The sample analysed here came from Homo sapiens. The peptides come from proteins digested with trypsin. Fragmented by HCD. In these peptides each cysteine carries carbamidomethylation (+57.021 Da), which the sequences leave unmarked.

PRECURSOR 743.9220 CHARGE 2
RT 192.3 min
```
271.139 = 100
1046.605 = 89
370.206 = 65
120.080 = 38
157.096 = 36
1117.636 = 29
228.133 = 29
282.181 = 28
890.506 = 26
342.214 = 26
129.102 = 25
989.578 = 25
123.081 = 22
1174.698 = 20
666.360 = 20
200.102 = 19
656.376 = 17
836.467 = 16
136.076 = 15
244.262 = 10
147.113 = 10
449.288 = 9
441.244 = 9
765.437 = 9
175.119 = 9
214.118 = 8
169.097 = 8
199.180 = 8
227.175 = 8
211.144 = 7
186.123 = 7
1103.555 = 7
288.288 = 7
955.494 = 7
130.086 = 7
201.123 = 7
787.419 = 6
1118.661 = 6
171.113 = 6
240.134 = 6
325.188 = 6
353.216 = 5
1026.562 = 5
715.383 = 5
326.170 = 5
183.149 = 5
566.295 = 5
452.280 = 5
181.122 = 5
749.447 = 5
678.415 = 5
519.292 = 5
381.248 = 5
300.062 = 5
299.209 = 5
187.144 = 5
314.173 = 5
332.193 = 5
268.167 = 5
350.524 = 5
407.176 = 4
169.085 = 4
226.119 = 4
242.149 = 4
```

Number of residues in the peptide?
Residues: 13.

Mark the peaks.
ion	m/z
y1 +K	147.113
y4 +QML	519.292
y5 +F	666.360
y6 +V	765.437
y7 +A	836.467
y9 +PL	1046.605
y10 +A	1117.636
b1 +[Carbamyl]-L	157.096
b2 +N	271.139
b3 +V	370.206
b4 +A	441.244
y1-NH3	130.086
a1	129.102
a3	342.214
internal-AP	169.097
internal-VA	171.113
internal-PL-CO	183.149
internal-NV-CO	186.123
internal-PL	211.144
internal-NV	214.118
internal-APL	282.181
internal-APLA	353.216
internal-VAPL	381.248
internal-FQM	407.176
internal-PLAVFQ	656.376
F immonium	120.080

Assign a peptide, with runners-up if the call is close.
[Carbamyl]-LNVAPLAVFQMLK (near certain)

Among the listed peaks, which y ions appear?
y1, y4, y5, y6, y7, y9 and y10.